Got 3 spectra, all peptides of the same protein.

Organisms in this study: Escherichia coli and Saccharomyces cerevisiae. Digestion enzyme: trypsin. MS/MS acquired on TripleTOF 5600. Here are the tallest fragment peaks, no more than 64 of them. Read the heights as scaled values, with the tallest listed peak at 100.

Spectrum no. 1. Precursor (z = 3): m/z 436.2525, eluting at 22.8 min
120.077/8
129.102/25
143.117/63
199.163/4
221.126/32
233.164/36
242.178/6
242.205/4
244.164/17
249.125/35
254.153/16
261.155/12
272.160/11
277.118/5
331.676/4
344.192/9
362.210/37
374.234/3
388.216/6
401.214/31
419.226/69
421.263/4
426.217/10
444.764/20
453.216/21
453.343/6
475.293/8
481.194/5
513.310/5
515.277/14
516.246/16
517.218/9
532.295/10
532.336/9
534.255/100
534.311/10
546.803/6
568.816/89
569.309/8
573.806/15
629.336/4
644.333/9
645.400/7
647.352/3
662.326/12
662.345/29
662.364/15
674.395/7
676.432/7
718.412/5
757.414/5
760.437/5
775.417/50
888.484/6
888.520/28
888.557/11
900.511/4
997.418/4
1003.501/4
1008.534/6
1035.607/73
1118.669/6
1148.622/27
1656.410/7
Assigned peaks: y_1-H2O (129.102); a_1 (143.117); internal TF-CO (221.126); a_2 (244.164); internal TF (249.125); b_2-H2O (254.153); b_2 (272.160); y_6^2+ (331.676); y_3-H2O (344.192); y_3 (362.210); y_7^2+ (388.216); b_3-H2O (401.214); b_3 (419.226); b_7^2+ (444.764); internal TFIL (475.293); y_5-H2O (516.246); y_5-NH3 (517.218); y_5 (534.255); y_10^2+ (568.816); y_6-H2O (644.333); b_5 (645.400); y_6 (662.345); y_7-H2O (757.414); y_7 (775.417); b_7 (888.520)
Peptide: [+57.0215]-ITFILKDGSQK
Confidence: 85%
Also possible: something unlisted (prob. 15%)

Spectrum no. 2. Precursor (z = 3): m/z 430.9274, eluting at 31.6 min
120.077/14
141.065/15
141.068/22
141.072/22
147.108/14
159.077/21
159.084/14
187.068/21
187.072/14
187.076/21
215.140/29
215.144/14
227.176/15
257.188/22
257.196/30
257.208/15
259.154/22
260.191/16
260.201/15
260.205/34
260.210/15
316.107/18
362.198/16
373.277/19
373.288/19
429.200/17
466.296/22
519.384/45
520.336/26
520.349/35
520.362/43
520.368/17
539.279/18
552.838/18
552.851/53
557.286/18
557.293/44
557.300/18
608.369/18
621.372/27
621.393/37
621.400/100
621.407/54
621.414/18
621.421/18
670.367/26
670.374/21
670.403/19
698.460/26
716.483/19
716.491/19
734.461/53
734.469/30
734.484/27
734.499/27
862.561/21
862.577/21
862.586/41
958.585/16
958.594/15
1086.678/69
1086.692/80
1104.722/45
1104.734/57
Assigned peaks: a_2 (159.077); b_2 (187.072); y_2 (260.201); y_3 (373.277); b_4 (429.200); y_4 (520.349); b_5-H2O (539.279); y_9^2+ (552.851); b_5 (557.293); y_10-H2O^2+ (608.369); y_5 (621.400); b_6 (670.374); y_6-H2O (716.483); y_6 (734.484); y_7 (862.577); y_9-H2O (1086.692); y_9 (1104.722)
Peptide: GEELKITFILK
Confidence: 99%

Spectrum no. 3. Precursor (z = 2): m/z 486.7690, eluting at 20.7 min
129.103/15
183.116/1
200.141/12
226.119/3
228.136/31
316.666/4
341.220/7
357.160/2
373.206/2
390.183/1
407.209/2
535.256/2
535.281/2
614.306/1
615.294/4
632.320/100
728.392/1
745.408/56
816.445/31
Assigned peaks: a_1 (129.103); a_2 (200.141); internal PQ (226.119); b_2 (228.136); y_5^2+ (316.666); b_3 (341.220); internal PQM (357.160); y_6^2+ (373.206); y_3-NH3 (390.183); y_3 (407.209); y_5-H2O (614.306); y_5-NH3 (615.294); y_5 (632.320); y_6 (745.408); y_7 (816.445)
Peptide: [+57.0215]-VALPQMTR
Confidence: 85%
Also possible: something unlisted (prob. 15%)

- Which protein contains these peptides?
  Adrenodoxin homolog, mitochondrial (YAH1, Q12184, Saccharomyces cerevisiae).

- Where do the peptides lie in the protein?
  GEELKITFILK (58-68), ITFILKDGSQK (63-73), VALPQMTR (157-164).

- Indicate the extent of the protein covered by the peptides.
  Together they cover 24 out of 172 residues (14%).